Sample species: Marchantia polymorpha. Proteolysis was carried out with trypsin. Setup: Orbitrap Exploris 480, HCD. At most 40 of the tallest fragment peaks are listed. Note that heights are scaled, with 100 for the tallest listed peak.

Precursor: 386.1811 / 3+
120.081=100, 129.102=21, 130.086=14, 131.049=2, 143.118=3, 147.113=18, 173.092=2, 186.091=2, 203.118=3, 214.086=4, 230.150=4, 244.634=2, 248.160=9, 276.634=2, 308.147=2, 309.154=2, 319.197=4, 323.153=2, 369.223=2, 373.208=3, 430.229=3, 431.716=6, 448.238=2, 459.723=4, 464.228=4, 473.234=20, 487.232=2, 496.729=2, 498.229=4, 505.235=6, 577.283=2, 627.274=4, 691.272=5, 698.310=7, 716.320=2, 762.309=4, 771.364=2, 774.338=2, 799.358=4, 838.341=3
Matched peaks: 147.113: y1, 248.160: y2, 319.197: y3, 448.238: y4, 577.283: y5, 431.716: y7(2+), 505.235: y8(2+), 838.341: b6, 129.102: y1-H2O, 130.086: y1-NH3, 230.150: y2-H2O, 430.229: y4-H2O, 473.234: y8-CH4SO(2+), 774.338: b6-CH4SO, 173.092: internal-AT, 120.081: F immonium
Suggested sequence: FM(+15.99)REEEATK 0.99
Elemental formula: C48H77N13O18S; Monoisotopic mass: 1155.5230 Da; Share of listed intensity explained: 75%; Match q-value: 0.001; Precursor neutral mass: 1155.521 Da; Order taken from the database: R3-E4